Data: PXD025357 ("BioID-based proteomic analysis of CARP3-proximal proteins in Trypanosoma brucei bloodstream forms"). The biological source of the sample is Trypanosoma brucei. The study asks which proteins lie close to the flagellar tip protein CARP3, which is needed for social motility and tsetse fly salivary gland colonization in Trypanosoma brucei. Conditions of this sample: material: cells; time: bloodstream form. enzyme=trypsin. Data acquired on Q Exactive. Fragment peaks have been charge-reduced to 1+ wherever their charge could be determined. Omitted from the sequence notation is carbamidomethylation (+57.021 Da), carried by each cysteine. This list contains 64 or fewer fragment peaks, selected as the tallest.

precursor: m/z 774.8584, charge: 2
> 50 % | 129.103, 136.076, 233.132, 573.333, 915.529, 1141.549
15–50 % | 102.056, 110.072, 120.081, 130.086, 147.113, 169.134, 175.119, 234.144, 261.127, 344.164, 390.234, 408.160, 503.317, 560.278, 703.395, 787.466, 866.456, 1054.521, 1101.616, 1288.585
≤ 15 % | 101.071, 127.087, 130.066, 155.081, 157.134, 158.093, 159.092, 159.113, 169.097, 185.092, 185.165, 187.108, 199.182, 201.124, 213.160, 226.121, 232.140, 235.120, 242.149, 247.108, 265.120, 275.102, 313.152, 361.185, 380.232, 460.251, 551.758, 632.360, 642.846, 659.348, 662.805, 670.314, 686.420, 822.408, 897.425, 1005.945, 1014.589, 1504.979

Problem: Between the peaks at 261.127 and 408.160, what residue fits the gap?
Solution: The difference is 147.033, which corresponds to methionine (M) with oxidation, residue mass 147.035.

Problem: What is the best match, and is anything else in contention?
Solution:
* M(ox)LM(ox)SGMYAELGVSK | 99%

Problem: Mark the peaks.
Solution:
ion	m/z
imm E	102.056
y1-18	129.103
y1-17	130.086
imm Y	136.076
y1	147.113
internal VS-28	159.113
internal VS-18	169.097
internal VS	187.108
a2	233.132
y2	234.144
b2	261.127
b3-64	344.164
y4	390.234
b3	408.160
y5	503.317
y6	632.360
y7	703.395
y8	866.456
y10	1054.521
y11	1141.549
y12	1288.585

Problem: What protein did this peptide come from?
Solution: Nodulin-like domain-containing protein (Tb03.26J7.120, Q580N5), residues 3 to 16.

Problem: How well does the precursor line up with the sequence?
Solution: -0.7 ppm, based on a calculated m/z of 774.8590.